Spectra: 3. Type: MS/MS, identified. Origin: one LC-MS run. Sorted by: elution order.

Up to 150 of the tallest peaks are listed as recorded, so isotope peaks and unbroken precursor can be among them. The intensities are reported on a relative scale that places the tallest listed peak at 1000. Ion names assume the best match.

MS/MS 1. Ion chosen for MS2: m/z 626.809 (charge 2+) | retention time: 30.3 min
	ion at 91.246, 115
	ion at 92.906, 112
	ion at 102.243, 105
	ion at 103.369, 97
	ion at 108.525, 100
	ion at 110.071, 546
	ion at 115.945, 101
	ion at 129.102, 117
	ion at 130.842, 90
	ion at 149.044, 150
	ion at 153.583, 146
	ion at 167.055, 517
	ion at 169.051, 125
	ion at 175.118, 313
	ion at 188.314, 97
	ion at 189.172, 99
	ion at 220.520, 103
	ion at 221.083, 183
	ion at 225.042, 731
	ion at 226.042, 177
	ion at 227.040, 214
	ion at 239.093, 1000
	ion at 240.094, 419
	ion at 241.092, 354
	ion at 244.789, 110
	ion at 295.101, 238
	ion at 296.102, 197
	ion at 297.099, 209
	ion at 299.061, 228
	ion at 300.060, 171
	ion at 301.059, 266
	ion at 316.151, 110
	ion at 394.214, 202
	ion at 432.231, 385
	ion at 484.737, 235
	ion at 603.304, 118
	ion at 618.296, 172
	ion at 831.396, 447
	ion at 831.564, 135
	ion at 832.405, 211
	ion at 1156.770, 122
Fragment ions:
175.118: y1 +R
432.231: y3 +AW
618.296: y5 +AD
484.737: y9^2
110.071: imm(H)
Ranking:
1. LGNHGGVADAWR | 0.90
Monoisotopic mass: 1251.6109 Da
Species: Nitrospira moscoviensis
Observed mass: 1251.603 Da

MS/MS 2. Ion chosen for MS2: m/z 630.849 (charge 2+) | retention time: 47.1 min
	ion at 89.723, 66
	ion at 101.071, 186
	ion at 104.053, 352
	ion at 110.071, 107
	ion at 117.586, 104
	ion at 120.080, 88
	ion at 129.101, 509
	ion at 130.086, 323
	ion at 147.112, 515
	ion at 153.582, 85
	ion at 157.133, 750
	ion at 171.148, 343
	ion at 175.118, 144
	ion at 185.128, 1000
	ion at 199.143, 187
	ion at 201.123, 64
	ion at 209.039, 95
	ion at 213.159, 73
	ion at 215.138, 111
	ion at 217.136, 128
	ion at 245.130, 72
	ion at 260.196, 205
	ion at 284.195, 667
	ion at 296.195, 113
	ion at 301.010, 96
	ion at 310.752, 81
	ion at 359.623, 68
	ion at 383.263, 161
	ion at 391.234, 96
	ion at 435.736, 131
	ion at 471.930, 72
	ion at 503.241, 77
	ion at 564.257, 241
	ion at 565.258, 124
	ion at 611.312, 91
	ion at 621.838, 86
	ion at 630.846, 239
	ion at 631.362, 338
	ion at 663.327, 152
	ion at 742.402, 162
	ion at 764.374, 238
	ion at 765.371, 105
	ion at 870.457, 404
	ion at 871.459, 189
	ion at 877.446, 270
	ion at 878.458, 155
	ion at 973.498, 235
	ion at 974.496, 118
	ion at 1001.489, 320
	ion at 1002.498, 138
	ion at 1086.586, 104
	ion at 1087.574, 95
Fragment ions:
147.112: y1 +K
260.196: y2 +L
391.234: y3 +M
742.402: b6
870.457: b7 +Q
435.736: b7^2
1001.489: b8 +M
129.101: y1-18
130.086: y1-17
611.312: b5-18
215.138: a2
973.498: a8
621.838: precursor-18^2
630.846: precursor^2
101.071: imm(Q)
104.053: imm(M)
871.459: b7 iso1
974.496: a8 iso1
1002.498: b8 iso1
Ranking:
1. ELRETLQMLK | 0.90
Monoisotopic mass: 1259.6908 Da
Species: Nitrospira moscoviensis
Observed mass: 1259.683 Da
Probably mixed in: AIVVLTVSNTDK (2+), giving b2 185.128, b3 284.195, b4 383.263, y5 564.257, y6 663.327, y7 764.374

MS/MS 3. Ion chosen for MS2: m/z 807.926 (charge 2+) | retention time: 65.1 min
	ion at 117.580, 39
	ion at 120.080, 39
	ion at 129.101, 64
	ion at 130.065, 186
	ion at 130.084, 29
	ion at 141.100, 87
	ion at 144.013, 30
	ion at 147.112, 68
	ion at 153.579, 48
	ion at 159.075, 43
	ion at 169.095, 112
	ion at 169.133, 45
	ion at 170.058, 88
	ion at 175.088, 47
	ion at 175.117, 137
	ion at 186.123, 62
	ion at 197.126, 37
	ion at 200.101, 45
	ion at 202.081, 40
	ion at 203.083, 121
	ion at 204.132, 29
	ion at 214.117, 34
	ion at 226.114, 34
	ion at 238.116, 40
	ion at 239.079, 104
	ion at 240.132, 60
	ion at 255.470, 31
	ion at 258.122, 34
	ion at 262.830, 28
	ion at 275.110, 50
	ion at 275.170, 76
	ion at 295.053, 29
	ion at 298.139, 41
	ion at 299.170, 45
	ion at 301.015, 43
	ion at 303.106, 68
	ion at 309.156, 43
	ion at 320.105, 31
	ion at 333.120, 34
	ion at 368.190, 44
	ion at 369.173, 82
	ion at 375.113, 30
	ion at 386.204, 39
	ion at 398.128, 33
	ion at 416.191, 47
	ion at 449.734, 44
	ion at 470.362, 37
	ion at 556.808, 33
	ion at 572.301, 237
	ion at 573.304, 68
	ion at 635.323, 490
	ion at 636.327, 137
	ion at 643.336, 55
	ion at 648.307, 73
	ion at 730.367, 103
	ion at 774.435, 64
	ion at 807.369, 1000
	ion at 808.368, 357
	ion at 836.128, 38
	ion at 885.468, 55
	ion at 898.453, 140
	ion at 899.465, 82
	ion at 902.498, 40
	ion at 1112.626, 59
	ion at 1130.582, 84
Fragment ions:
147.112: y1 +K
774.435: y8
902.498: y9 +Q
1112.626: y11 +PI
556.808: y11^2
203.083: b2 +MA
416.191: b4 +VN
898.453: b9
129.101: y1-18
130.084: y1-17
885.468: y9-17
175.088: a2
Ranking:
1. MAVNSPIQGSAADLIK | 0.90
Monoisotopic mass: 1613.8447 Da
Species: Nitrospira moscoviensis
Observed mass: 1613.837 Da

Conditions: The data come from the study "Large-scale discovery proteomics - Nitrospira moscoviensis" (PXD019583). The sample was prepared from Nitrospira moscoviensis. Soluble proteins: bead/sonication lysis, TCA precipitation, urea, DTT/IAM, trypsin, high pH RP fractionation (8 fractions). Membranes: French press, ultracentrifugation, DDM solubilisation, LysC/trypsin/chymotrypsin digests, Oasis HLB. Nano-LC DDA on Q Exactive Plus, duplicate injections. Digestion was done with trypsin.